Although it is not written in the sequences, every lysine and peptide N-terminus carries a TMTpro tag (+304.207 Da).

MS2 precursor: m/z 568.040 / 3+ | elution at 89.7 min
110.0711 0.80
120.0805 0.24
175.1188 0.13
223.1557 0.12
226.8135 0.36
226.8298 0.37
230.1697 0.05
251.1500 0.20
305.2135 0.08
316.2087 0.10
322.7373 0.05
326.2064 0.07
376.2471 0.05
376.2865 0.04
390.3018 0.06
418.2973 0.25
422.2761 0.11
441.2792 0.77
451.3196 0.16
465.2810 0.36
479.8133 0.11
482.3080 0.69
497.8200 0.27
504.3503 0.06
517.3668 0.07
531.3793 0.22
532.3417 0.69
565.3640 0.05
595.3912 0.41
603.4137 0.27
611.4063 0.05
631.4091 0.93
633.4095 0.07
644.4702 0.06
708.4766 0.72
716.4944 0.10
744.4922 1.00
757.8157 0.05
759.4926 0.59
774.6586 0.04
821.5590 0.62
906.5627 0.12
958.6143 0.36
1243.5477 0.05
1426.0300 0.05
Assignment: LNVIHLILPPLR - 99%
Theoretical neutral mass: 1701.0990 Da
Bond coverage: 9 of 11
Order not shown by the fragments: P9-L11
Fragment assignments:
b4 744.4922
b3 631.4091
H immonium 110.0711
b5^2+ 441.2792
y6 708.4766
b2 532.3417
y4 482.3080
y7 821.5590
y5 595.3912
y4-NH3 465.2810
y8 958.6143
a3 603.4137
b6^2+ 497.8200
b1 418.2973
IH internal 251.1500
y1 175.1188
IH-CO internal 223.1557
y8^2+ 479.8133
a4 716.4944
whole tag 305.2135
a1 390.3018
a2 504.3503

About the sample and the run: The digesting enzyme was trypsin. Spectra were acquired on Orbitrap Fusion Lumos.